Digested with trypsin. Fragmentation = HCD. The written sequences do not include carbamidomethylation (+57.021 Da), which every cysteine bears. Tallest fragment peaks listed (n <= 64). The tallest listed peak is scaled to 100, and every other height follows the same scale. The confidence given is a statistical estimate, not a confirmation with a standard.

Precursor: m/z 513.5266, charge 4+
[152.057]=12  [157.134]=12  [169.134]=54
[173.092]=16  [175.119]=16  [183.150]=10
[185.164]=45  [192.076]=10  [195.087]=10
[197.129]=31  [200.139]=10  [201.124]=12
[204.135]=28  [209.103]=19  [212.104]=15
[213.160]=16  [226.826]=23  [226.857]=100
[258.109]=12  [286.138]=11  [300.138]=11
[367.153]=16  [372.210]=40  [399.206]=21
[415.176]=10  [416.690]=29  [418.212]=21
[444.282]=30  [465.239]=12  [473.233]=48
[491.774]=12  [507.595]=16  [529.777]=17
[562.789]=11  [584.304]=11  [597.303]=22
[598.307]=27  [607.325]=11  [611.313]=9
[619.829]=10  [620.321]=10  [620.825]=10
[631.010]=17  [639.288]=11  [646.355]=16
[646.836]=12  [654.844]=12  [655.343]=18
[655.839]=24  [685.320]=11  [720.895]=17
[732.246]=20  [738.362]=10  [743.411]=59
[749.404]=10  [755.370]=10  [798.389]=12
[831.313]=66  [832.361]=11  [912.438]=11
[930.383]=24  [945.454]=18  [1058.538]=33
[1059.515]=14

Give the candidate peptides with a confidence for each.
AHNSGHEVLIHLPMAPLSK, 0.99

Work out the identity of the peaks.
y(4) 444.282; y(6) 646.355; y(7) 743.411; y(7)²⁺ 372.210; b(2) 209.103; b(7)²⁺ 367.153; b(8) 832.361; b(8)²⁺ 416.690; b(9) 945.454; b(9)²⁺ 473.233; b(10) 1058.538; b(10)²⁺ 529.777; b(11)²⁺ 598.307; b(11)³⁺ 399.206; b(12)²⁺ 654.844; int PMA 300.138; int PMAPLS 597.303; b(12)²⁺ 13C 655.343; b(12)²⁺ 13C2 655.839

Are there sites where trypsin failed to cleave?
Missed cleavages: none.